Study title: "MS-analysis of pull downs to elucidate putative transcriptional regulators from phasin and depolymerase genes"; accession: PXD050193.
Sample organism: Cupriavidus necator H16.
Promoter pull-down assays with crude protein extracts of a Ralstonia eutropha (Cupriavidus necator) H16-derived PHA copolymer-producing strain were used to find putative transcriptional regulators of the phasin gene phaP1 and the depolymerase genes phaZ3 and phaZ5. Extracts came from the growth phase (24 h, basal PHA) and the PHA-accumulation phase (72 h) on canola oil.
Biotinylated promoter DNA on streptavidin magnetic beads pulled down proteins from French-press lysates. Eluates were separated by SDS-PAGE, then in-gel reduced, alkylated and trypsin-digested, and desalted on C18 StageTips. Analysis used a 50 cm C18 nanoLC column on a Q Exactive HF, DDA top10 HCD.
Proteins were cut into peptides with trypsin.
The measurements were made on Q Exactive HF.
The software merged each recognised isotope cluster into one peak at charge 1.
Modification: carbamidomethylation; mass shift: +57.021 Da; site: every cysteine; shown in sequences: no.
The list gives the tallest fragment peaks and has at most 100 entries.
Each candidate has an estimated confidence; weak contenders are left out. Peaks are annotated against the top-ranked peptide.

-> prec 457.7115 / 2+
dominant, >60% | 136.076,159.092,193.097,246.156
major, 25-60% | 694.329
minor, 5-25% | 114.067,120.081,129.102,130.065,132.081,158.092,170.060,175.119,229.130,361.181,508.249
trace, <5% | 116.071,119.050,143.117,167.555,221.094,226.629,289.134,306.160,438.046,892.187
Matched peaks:
- y1 +R, 175.119
- y2 +A, 246.156
- y3 +D, 361.181
- y4 +F, 508.249
- y5 +W, 694.329
- b2 +GY, 221.094
- y1-NH3, 158.092
- y2-NH3, 229.130
- a2, 193.097
- immonium F, 120.081
- immonium Y, 136.076
- immonium W, 159.092
Ranking:
1. GYWFDAR | very strong
Modifications: none
Formula: C44H55N11O11
Calculated monoisotopic mass: 913.4083 Da
Precursor error: +0.2 ppm
Explained intensity: 84%
Bonds covered: 5 of 6
Protein match: Nitrous oxide reductase accessory protein NosL (nosL, Q7WX94)
Position in protein: 108-114
Precursor neutral mass: 913.408 Da
Order taken from the database: G1-Y2